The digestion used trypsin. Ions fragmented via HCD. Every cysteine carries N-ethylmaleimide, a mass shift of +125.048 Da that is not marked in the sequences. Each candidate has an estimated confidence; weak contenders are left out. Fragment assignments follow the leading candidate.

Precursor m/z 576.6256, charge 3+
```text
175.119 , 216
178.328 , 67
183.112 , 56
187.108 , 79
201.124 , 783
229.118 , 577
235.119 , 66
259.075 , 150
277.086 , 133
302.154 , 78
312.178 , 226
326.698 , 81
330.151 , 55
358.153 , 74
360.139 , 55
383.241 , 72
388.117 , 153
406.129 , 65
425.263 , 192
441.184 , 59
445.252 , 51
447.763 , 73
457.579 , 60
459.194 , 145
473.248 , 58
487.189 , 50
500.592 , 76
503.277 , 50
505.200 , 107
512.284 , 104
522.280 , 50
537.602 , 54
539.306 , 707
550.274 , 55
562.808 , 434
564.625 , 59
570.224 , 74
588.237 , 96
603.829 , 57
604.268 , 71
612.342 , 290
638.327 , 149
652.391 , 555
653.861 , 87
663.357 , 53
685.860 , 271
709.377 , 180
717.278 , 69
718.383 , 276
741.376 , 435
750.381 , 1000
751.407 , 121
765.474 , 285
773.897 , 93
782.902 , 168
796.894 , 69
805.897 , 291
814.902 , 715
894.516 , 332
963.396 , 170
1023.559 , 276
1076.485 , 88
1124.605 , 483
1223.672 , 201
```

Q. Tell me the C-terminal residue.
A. Arginine (R).

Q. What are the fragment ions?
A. 175.12 y1 +R; 312.18 y2 +H; 425.26 y3 +L; 539.31 y4 +N; 652.39 y5 +L; 326.70 y5²⁺; 765.47 y6 +L; 383.24 y6²⁺; 894.52 y7 +E; 447.76 y7²⁺; 1023.56 y8 +E; 512.28 y8²⁺; 1124.61 y9 +T; 562.81 y9²⁺; 1223.67 y10 +V; 612.34 y10²⁺; 685.86 y11²⁺ +M[Oxidation]; 457.58 y11³⁺; 750.38 y12²⁺ +E; 500.59 y12³⁺; 814.90 y13²⁺ +E; 229.12 b2 +VE; 505.20 b4 +EM[Oxidation]; 604.27 b5 +V; 963.40 b8 +TEE; 1076.49 b9 +L; 522.28 y4-NH3; 503.28 y8-H2O²⁺; 603.83 y10-NH3²⁺; 653.86 y11-CH4SO²⁺; 718.38 y12-CH4SO²⁺; 741.38 y12-H2O²⁺; 782.90 y13-CH4SO²⁺; 805.90 y13-H2O²⁺; 487.19 b4-H2O; 201.12 a2; 259.08 internal EM[Oxidation]-H2O; 277.09 internal EM[Oxidation]; 360.14 internal TEE; 388.12 internal EEM[Oxidation]-H2O; 406.13 internal EEM[Oxidation]

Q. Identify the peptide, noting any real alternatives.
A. VEEM[Oxidation]VTEELLNLHR (confidence 0.99)